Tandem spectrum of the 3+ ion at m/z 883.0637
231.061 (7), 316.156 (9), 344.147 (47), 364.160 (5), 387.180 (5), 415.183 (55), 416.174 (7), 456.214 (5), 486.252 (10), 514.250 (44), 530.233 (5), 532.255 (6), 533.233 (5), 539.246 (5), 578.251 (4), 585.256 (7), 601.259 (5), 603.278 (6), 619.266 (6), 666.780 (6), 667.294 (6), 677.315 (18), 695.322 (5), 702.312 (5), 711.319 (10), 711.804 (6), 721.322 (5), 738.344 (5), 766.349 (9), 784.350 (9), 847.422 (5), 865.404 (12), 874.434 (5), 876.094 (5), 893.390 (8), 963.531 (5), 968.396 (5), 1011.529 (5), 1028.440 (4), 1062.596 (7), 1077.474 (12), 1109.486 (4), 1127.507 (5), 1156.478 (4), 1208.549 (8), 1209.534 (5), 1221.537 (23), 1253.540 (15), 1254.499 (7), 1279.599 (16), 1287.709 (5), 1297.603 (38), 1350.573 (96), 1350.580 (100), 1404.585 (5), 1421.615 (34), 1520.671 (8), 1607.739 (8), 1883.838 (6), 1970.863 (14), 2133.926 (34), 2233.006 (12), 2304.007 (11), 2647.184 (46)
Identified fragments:
| m/z | ion |
|---|---|
| 968.396 | y6 |
| 1156.478 | y8 +ST |
| 1253.540 | y9 +P |
| 1350.580 | y10 +P |
| 1421.615 | y11 +A |
| 711.319 | y11²⁺ |
| 1520.671 | y12 +V |
| 1607.739 | y13 +S |
| 1883.838 | y15 +EF |
| 1970.863 | y16 +S |
| 2133.926 | y17 +Y |
| 2233.006 | y18 +V |
| 2304.007 | y19 +A |
| 231.061 | b2 +DD |
| 344.147 | b3 +L |
| 415.183 | b4 +A |
| 514.250 | b5 +V |
| 677.315 | b6 +Y |
| 893.390 | b8 +SE |
| 1127.507 | b10 +FS |
| 1297.603 | b12 +VA |
| 666.780 | y10-H2O²⁺ |
| 1404.585 | y11-NH3 |
| 702.312 | y11-H2O²⁺ |
| 1109.486 | b10-H2O |
| 1208.549 | b11-H2O |
| 1279.599 | b12-H2O |
| 316.156 | a3 |
| 2647.184 | precursor |
Ranking:
* DDLAVYSEFSVAPPSTC(+305.07)TNVAR (prob. 80%)
* another sequence or form (prob. 20%)

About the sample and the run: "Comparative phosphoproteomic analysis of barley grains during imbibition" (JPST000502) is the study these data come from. The sample: organism: Hordeum vulgare; strain: Golden Promise; material: embryo; extract: phosphopeptide enrichment (HAMMOC, titania). Enzyme used for proteolysis: trypsin. Data acquired on TripleTOF 5600.